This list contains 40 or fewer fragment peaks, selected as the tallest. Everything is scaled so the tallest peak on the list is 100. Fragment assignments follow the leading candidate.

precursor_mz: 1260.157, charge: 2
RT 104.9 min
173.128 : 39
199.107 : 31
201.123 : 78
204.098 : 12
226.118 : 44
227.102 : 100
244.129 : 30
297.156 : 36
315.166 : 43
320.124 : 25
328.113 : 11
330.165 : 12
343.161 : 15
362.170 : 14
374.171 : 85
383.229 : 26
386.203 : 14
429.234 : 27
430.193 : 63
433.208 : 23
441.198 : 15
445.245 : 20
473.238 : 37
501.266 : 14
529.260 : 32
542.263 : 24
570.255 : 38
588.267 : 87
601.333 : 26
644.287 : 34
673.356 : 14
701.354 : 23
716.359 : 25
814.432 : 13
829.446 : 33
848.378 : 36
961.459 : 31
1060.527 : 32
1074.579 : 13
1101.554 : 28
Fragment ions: y(9) at 1074.579; b(2) +DK at 244.129; b(3) +A at 315.166; b(4) +D at 430.193; b(5) +V at 529.260; b(6) +D at 644.287; b(8) +GF at 848.378; b(9) +L at 961.459; b(10) +V at 1060.527; b(2)-H2O at 226.118; b(2)-NH3 at 227.102; b(3)-H2O at 297.156; a(5) at 501.266; int. DGF at 320.124; int. FVD at 362.170; int. PEF at 374.171; int. DGFL at 433.208; int. PEFV at 473.238; int. PEFVD at 588.267; int. PEFVDI at 701.354
Leading candidate: DKADVDGFLVGGASLKPEFVDIIN
Match confidence: good, 90%
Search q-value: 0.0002
Measured neutral mass: 2518.299 Da
Residues whose order the peaks leave open: D1-K2, G7-F8, G11-L15, K16-N24

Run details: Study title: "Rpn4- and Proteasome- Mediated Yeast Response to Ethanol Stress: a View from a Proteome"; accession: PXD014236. Organism of origin: Saccharomyces cerevisiae. Experimental condition: medium: YPD. The digesting enzyme was trypsin. Measurements were performed with Q Exactive HF as the instrument.